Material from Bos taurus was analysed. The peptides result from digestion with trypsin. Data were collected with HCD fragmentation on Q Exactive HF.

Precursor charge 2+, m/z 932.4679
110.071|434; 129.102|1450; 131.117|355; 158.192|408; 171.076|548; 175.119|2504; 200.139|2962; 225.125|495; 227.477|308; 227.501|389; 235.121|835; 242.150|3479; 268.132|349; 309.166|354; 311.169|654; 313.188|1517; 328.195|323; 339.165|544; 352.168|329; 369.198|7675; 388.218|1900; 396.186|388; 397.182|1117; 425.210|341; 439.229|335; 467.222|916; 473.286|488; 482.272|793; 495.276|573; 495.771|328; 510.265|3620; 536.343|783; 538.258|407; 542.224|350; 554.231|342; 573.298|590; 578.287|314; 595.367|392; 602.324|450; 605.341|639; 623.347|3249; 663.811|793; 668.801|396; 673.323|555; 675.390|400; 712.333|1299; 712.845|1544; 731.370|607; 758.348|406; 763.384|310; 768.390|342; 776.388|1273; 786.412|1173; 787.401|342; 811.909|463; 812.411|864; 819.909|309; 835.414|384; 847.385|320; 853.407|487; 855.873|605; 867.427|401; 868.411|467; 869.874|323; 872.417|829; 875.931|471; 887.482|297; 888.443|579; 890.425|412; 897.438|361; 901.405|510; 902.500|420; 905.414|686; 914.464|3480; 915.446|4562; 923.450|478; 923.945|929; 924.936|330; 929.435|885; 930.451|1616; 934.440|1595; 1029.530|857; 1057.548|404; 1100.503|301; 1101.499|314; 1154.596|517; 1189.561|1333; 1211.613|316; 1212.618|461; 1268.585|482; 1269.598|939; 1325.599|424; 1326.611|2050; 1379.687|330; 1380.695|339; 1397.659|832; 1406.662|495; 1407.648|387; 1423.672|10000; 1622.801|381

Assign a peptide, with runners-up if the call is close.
{"LQAKPHC(+57.02)VAQEEQGLR": "highly likely"}

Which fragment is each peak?
110.071: immonium H
175.119: y1
225.125: b2-NH3
242.150: b2
313.188: b3
328.195: y3-NH3
473.286: y4
602.324: y5
663.811: y11²⁺
675.390: b6
712.333: y12²⁺
731.370: y6
776.388: y13²⁺
811.909: y14²⁺
812.411: y14²⁺+i
835.414: b7
867.427: y15-NH3²⁺
875.931: y15²⁺
930.451: y8
1029.530: y9
1189.561: y10
1326.611: y11
1406.662: y12-NH3
1423.672: y12
1622.801: y14

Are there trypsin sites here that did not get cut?
No missed sites.